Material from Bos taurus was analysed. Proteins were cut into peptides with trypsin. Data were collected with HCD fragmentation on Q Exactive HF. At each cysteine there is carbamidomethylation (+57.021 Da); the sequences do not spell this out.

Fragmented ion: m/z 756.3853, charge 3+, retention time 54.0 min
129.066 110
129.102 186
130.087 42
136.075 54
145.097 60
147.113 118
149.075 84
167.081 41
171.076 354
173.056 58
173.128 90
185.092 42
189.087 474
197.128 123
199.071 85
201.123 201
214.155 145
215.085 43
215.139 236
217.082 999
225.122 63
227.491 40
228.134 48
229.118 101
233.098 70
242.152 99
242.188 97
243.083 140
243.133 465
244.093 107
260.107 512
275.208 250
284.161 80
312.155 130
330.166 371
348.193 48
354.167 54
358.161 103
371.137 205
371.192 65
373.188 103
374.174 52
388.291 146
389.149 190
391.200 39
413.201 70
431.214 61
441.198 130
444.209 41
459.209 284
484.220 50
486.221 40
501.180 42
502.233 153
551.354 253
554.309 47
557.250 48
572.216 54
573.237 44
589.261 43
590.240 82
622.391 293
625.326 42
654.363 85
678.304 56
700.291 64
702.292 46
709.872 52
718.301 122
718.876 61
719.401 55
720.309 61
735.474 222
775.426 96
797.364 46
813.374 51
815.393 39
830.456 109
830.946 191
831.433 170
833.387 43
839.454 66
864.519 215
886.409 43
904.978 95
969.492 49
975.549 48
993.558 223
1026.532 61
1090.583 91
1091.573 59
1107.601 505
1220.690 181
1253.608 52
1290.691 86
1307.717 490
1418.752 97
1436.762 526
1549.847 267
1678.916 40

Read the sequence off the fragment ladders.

From precursor m/z 756.3853 and charge 3+, the neutral mass comes to 2266.134 Da.

y series, read from the C-terminus, beginning at water plus a proton (19.018):
y1 147.113: +128.095 = K
y2 275.208: +128.095 = K
y3 388.291: +113.083 = L/I
y4 551.354: +163.063 = Y
y5 622.391: +71.037 = A
y6 735.474: +113.083 = L/I
y7 864.519: +129.045 = E
y8 993.558: +129.039 = E
y9 1107.601: +114.043 = N
y10 1220.690: +113.089 = L/I
y11 1307.717: +87.027 = S
y12 1436.762: +129.045 = E
y13 1549.847: +113.085 = L/I
Delta mass, final y ion to intact peptide (MH+): 717.29 = a stretch that the mass alone does not identify

Series: b; read from: N-terminus; start: a proton (1.007):
b2 217.082: +216.075 = a gap that may be D + T, or E + S (this step gives no order)
b3 330.166: +113.084 = L/I
b4 459.209: +129.043 = E
b6 718.301: +259.092 = a gap that may be C(+57.02) + V, or M + Q (this step gives no order)

Partial sequence: [216.075]LE[259.092]LESLNEELAYLKK. Read L as L or I.

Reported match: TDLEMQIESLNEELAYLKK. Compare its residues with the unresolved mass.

216.075 = TD (calculated 216.075)
259.092 = MQ (calculated 259.099)
Peptide mass: 2266.140 Da (calculated).

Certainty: 0.99
Fragment matches:
| m/z | ion |
|---|---|
| 129.102 | y1-H2O |
| 130.087 | y1-NH3 |
| 136.075 | imm(Y) |
| 147.113 | y1 |
| 173.128 | internal SL-CO |
| 189.087 | a2 |
| 199.071 | b2-H2O |
| 201.123 | internal SL |
| 215.139 | internal LE-CO |
| 217.082 | b2 |
| 225.122 | internal LE-H2O |
| 228.134 | internal LN |
| 229.118 | internal DL |
| 242.188 | internal LK |
| 243.133 | internal LE |
| 244.093 | internal NE |
| 260.107 | internal MQ |
| 275.208 | y2 |
| 312.155 | b3-H2O |
| 330.166 | b3 |
| 348.193 | internal LAY |
| 358.161 | internal DLE |
| 371.137 | internal EMQ-H2O |
| 371.192 | internal QIE |
| 373.188 | internal MQI |
| 374.174 | internal LEM |
| 388.291 | y3 |
| 389.149 | internal EMQ |
| 431.214 | a4 |
| 441.198 | b4-H2O |
| 444.209 | internal ESLN |
| 459.209 | b4 |
| 486.221 | internal LNEE |
| 502.233 | internal LEMQ |
| 551.354 | y4 |
| 554.309 | y9 2+ |
| 622.391 | y5 |
| 654.363 | y11 2+ |
| 700.291 | b6-H2O |
| 709.872 | y12-H2O 2+ |
| 718.301 | b6 |
| 718.876 | y12 2+ |
| 735.474 | y6 |
| 775.426 | y13 2+ |
| 813.374 | b7-H2O |
| 830.456 | y14-H2O 2+ |
| 830.946 | y14-NH3 2+ |
| 839.454 | y14 2+ |
| 864.519 | y7 |
| 904.978 | y15 2+ |
| 969.492 | y16 2+ |
| 975.549 | y8-H2O |
| 993.558 | y8 |
| 1090.583 | y9-NH3 |
| 1107.601 | y9 |
| 1220.690 | y10 |
| 1290.691 | y11-NH3 |
| 1307.717 | y11 |
| 1418.752 | y12-H2O |
| 1436.762 | y12 |
| 1549.847 | y13 |